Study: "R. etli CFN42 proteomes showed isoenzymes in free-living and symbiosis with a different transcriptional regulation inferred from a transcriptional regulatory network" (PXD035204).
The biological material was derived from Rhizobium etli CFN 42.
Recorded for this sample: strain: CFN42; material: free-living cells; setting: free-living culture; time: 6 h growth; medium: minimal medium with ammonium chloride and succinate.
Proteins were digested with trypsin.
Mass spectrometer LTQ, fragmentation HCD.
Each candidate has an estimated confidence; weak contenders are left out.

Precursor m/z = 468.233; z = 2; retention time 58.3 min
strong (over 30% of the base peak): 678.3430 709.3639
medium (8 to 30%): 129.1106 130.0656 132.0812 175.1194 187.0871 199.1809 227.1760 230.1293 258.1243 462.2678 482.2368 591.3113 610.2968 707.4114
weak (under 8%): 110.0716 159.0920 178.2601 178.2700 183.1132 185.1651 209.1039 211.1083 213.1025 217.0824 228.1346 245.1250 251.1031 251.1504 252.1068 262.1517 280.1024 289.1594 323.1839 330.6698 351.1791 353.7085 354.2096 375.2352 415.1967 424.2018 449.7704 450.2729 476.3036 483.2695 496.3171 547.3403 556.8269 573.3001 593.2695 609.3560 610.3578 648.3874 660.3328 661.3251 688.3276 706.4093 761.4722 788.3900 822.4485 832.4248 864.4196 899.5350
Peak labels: imm(W) (159.0920); y1+ (175.1194); internal-SE (217.0824); a2+ (230.1293); y2-NH3+ (245.1250); b2+ (258.1243); y2+ (262.1517); y6-H2O++ (330.6698); y3+ (375.2352); y7-NH3++ (424.2018); y4+ (462.2678); y5-H2O+ (573.3001); y5+ (591.3113); y6-H2O+ (660.3328); y6+ (678.3430); y7+ (864.4196)
Match: AWSESLSR (near certain, 99%)
Explained intensity: 43%; Backbone bonds with an ion: 7 of 7; Protein match: Glutamate 5-kinase (proB, Q2K2X5); Protein positions: 92-99; Species: Rhizobium etli